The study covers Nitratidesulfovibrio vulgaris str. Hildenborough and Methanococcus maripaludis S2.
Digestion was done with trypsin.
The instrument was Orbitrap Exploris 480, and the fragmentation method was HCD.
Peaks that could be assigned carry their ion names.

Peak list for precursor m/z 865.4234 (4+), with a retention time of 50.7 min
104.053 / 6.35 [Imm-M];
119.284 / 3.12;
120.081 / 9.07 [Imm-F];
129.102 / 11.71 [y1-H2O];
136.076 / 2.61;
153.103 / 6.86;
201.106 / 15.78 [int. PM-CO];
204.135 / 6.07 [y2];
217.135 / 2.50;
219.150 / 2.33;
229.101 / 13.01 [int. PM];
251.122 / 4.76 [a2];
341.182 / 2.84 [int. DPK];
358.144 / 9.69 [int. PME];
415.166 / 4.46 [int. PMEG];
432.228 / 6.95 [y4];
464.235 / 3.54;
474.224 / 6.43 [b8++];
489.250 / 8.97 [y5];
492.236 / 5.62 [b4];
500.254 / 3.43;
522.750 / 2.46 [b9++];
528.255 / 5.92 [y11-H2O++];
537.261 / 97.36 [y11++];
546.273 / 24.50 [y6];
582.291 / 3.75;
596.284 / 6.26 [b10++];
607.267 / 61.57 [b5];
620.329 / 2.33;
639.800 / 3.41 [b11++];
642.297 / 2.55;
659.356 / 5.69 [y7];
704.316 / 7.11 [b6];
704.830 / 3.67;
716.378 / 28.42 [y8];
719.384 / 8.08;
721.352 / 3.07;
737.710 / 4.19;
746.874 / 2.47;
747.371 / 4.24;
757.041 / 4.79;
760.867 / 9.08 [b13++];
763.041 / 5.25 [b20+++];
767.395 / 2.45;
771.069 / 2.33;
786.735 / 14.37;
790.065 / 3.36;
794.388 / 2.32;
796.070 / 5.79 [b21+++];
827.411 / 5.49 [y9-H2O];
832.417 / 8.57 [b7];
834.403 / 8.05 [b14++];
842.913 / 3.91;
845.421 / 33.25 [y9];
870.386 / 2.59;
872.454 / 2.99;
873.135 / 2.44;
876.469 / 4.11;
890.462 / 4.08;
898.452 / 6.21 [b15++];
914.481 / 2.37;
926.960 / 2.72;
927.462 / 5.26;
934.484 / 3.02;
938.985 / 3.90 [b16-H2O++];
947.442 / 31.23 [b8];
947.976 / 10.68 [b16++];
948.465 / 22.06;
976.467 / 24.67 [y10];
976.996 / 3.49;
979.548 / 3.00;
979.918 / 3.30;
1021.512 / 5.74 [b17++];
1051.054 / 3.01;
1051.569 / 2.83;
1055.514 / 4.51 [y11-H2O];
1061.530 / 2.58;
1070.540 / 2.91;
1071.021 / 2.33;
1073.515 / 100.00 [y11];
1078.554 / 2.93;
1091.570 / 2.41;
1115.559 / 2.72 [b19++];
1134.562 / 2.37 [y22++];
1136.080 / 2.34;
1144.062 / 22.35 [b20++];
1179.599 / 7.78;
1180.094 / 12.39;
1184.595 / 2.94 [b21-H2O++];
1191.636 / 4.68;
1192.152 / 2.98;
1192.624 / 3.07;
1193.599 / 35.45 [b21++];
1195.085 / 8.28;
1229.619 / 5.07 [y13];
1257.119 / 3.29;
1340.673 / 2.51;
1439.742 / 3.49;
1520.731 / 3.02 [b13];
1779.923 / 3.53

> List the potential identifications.
MFGRDPKDPFSEIFKVFGMGVPMEGLGGPMGK 99%

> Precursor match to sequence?
By calculation the m/z is 865.4247, which means an error of -1.5 ppm.